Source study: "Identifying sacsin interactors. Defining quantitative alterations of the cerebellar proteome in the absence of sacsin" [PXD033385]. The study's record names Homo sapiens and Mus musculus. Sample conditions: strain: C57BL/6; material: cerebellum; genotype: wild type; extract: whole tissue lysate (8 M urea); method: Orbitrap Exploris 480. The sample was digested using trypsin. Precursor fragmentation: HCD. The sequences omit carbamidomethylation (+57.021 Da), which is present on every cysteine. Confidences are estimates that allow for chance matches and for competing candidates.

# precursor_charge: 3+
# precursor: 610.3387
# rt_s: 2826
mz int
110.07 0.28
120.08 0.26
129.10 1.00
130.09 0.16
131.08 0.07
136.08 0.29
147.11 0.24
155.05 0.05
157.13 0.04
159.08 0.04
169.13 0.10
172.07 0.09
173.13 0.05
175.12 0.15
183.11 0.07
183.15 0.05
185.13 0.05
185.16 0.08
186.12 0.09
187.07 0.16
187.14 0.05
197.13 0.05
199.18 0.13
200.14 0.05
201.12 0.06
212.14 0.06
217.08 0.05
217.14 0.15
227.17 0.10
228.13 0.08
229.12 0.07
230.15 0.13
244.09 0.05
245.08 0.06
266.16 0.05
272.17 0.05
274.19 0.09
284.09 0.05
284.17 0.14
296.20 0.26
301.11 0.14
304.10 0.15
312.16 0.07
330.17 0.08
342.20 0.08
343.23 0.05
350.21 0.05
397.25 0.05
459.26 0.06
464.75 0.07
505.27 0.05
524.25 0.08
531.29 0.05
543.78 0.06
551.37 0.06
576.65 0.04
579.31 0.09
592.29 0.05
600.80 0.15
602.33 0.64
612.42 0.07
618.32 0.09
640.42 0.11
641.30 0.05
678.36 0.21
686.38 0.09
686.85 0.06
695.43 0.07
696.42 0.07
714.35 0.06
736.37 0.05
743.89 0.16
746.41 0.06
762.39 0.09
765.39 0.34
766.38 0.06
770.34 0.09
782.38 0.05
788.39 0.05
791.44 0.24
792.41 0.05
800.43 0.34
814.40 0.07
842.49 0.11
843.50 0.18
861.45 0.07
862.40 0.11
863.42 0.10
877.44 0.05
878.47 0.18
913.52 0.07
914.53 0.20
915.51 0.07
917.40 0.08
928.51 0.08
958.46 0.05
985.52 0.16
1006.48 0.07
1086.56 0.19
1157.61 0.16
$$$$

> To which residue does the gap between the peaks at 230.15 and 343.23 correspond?
With a residue mass of 113.08, leucine or isoleucine (L/I) matches the gap of 113.08.

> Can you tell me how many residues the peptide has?
Peptide length = 16 residues.

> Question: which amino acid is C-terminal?
Arginine (R)

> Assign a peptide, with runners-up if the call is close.
* TKLDTLATGHLFQEVR (90%)

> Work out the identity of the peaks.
[(110.07, "imm(H)"), (120.08, "imm(F)"), (175.12, "y1"), (212.14, "b2-H2O"), (230.15, "b2"), (274.19, "y2"), (312.16, "internal-LDT-H2O"), (330.17, "internal-LDT"), (343.23, "b3"), (464.75, "y7++"), (531.29, "y4"), (543.78, "y9++"), (576.65, "y15+++"), (579.31, "y10++"), (678.36, "y5"), (686.38, "y12++"), (743.89, "y13++"), (791.44, "y6"), (800.43, "y14++"), (928.51, "y7"), (985.52, "y8"), (1086.56, "y9"), (1157.61, "y10")]